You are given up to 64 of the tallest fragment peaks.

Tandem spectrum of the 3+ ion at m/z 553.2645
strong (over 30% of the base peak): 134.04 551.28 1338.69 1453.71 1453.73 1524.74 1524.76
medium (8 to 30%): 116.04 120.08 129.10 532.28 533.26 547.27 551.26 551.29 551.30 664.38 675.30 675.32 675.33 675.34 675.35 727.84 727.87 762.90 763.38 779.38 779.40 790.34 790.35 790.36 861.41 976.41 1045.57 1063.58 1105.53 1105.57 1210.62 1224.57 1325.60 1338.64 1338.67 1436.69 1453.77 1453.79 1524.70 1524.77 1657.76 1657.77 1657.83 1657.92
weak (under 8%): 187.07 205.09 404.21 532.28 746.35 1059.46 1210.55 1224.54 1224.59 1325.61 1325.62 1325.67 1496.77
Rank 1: KTSSFLDQRFQDAD
Assignment confidence: near certain
Mods: none; Calculated monoisotopic mass: 1656.7744 Da; Error: -1.6 ppm; Share of listed intensity explained: 36%; Backbone bonds with an ion: 9 of 13; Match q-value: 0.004; Taxon: Homo sapiens; Neutral mass: 1656.772 Da; Residues whose order the peaks leave open: K1-S4, Q8-R9
Peak annotations:
134.04: y1
205.09: y2
404.21: b4
551.28: b5
664.38: b6
779.40: b7
532.28: b9(2+)
1210.62: b10
1338.69: b11
1453.71: b12
1524.74: b13
116.04: y1-H2O
187.07: y2-H2O
976.41: y8-H2O
533.26: b5-H2O
1436.69: b12-NH3
547.27: precursor-H2O(3+)
120.08: imm. F

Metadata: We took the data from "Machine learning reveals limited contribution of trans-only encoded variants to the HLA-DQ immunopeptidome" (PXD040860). The sample was taken from Homo sapiens. Recorded for this sample: run type: fraction series; strain: IHW09004; material: HLA-homozygous B lymphoblastoid cells; medium: RPMI with 15% fetal bovine serum and sodium pyruvate; extract: HLA-DQ-bound peptides (SPVL3 antibody affinity eluate); fraction: RP-HPLC fraction 20. These are peptides measured without any protease digest. Analysis was carried out on TripleTOF 5600.